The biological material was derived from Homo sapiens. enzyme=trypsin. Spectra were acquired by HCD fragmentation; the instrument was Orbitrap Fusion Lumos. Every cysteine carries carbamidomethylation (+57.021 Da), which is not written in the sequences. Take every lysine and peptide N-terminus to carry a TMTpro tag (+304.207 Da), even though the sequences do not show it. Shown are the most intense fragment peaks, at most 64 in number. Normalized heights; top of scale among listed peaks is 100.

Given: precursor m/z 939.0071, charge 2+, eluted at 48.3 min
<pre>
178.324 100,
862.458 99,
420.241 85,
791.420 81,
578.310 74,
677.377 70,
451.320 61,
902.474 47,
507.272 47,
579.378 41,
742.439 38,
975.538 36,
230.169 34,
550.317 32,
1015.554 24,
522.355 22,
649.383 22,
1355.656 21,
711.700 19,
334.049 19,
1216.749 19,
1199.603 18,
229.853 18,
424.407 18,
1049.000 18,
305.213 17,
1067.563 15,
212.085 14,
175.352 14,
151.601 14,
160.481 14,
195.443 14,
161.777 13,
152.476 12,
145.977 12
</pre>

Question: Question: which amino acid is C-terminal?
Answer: That is lysine (K).

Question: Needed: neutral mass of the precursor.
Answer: With 1.00728 as the proton mass, (m/z − 1.00728) × 2 = 1876.000 Da.

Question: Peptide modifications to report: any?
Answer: No reportable modification.

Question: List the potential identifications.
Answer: DSAVNAICYGAK
ID confidence: high

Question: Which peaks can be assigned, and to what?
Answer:
305.213: cleaved tag
420.241: b1
451.320: y1
507.272: b2
522.355: y2
550.317: a3
578.310: b3
579.378: y3
649.383: a4
677.377: b4
742.439: y4
791.420: b5
862.458: b6
902.474: y5
975.538: b7
1015.554: y6
1355.656: b10

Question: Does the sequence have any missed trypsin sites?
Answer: Zero.

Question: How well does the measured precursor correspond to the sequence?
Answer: Calc. m/z 939.0078, error -0.7 ppm.

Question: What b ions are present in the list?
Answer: b1, b2, b3, b4, b5, b6, b7 and b10.